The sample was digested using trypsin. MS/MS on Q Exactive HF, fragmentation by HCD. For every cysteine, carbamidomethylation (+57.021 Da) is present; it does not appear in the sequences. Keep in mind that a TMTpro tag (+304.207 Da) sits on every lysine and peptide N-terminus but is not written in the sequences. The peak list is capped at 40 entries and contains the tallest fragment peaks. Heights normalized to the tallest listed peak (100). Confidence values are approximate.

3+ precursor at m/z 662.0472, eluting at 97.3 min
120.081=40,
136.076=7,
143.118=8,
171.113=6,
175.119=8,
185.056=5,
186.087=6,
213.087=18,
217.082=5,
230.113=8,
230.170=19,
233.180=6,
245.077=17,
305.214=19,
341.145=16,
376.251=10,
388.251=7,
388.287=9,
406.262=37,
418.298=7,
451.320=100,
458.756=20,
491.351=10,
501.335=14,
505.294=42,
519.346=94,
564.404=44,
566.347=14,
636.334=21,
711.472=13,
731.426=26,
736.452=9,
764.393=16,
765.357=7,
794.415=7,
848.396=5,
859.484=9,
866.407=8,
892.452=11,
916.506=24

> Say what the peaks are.
451.320 y1
564.404 y2
711.472 y3
406.262 b1
519.346 b2
731.426 b4
859.484 b5
916.506 b6
501.335 b2-H2O
491.351 a2
143.118 int GL-CO
171.113 int GL
186.087 int QG
213.087 int PD
217.082 int DE-CO
245.077 int DE
341.145 int PDQ
120.081 F immonium
305.214 cleaved tag

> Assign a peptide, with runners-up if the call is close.
TLPDQGLDEFLK
Reliability: high

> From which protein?
Cytochrome P450 4F1 (Cyp4f1, P33274), residues 277 to 288.

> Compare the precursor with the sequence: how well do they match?
The expected m/z is 662.0464, making the error +1.2 ppm.

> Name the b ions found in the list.
b1, b2, b4, b5 and b6.